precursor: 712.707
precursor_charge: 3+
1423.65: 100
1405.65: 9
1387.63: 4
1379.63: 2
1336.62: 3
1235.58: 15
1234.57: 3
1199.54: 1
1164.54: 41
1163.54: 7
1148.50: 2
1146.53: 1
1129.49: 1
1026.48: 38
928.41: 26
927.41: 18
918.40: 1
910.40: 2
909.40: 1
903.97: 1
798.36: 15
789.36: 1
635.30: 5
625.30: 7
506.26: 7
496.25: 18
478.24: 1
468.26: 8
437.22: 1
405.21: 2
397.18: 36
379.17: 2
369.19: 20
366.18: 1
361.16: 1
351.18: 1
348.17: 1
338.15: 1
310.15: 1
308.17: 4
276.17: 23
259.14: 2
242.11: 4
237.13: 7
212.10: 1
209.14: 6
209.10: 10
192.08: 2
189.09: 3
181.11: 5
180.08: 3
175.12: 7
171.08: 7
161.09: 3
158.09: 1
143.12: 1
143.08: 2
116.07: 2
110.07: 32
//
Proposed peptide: GTATFSFHKDEGIVTLERK
Estimated probability: 60%
Lower-ranked matches: n/a
Precursor neutral mass: 2135.099 Da
Fragment assignments:
- 110.07: immonium H
- 212.10: b3-H2O

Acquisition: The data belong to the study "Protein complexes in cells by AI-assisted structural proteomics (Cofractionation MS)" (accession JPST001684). The sample material stems from Bacillus subtilis subsp. subtilis str. 168. Cleavage enzyme: trypsin. Instrument of acquisition: Q Exactive.